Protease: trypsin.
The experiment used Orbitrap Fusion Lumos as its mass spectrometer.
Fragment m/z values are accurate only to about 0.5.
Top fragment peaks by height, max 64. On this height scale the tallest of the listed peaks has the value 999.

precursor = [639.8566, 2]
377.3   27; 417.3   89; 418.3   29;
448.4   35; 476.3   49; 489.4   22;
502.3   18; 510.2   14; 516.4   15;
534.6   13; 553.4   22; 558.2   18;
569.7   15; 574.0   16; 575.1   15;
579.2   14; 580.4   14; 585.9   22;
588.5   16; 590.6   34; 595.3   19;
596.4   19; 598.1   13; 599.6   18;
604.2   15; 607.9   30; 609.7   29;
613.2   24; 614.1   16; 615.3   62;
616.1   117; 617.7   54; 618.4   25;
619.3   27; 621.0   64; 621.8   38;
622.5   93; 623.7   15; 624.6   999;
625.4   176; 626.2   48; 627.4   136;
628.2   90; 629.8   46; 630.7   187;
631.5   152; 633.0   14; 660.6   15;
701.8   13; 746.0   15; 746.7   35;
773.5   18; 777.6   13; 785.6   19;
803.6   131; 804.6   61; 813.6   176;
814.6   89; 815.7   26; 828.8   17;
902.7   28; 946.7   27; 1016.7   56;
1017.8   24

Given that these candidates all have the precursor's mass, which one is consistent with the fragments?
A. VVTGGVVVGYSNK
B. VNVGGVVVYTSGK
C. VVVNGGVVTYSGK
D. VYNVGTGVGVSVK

Candidate D. Matching b and y ions: 1 for A, 3 for B, 3 for C and 10 for D.

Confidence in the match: 0.99
Explained peaks: {"y7-H2O+": 627.4, "y9+": 803.6, "y9+ isotope": 804.6, "b4+": 476.3, "y8+": 746.7, "a4+": 448.4, "y12++": 590.6, "y10+": 902.7, "b3+": 377.3, "b10+": 946.7, "y5+": 489.4}